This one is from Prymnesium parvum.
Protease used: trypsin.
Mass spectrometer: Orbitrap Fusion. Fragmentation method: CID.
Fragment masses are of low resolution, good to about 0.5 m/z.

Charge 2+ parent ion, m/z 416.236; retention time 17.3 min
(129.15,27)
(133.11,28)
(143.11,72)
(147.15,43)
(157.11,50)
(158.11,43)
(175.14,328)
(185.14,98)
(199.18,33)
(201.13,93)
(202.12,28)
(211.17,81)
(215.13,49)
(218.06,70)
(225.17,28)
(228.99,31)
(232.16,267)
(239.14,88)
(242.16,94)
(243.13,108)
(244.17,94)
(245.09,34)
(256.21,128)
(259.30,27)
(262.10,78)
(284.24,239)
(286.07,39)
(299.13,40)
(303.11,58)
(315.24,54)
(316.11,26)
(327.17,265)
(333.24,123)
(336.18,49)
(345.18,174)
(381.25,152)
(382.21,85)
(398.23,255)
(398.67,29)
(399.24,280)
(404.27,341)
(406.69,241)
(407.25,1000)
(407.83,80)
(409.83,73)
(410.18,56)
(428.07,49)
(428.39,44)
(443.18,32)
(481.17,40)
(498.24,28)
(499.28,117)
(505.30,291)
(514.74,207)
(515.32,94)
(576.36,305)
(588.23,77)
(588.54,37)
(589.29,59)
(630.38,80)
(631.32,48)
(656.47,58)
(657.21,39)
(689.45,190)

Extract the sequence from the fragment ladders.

Precursor m/z 416.236, charge 2+, neutral mass 830.457 Da.

The y series goes from the C-terminus, and its starting value is water plus a proton (19.018):
y1 175.14: +156.12 = R
y2 262.10: +86.96 = S
y3 333.24: +71.14 = A
y4 404.27: +71.03 = A
y5 505.30: +101.03 = T
y6 576.36: +71.06 = A
y7 689.45: +113.09 = L/I
Mass difference, last y ion to MH+: 142.01 = possibly A + A

b series, read from the N-terminus, starting from a proton (1.007):
b2 143.11: +142.10 = possibly A + A
b3 256.21: +113.10 = L/I
b4 327.17: +70.96 = A
b5 428.39: +101.22 = T
b6 499.28: +70.89 = A
Last b ion to MH+ minus water: 314.17 = possibly K/Q + W (order not shown)

Partial sequence: [gap 142.10]LATAASR. Mass does not tell L from I, so L stands for either.

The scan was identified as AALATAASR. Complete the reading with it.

142.10 = AA (calculated 142.074)
Calculated mass 830.461 Da; observed 830.457 Da.

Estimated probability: 0.99
Fragment ions:
ion	m/z
precursor-18(2+)	407.25
y4	404.27
y1	175.14
y6	576.36
y5	505.30
b4	327.17
y7	689.45
y7(2+)	345.18
b3	256.21
y3	333.24
b6	499.28
y2	262.10
b2	143.11
y3-18	315.24
y1-18	157.11
b5	428.39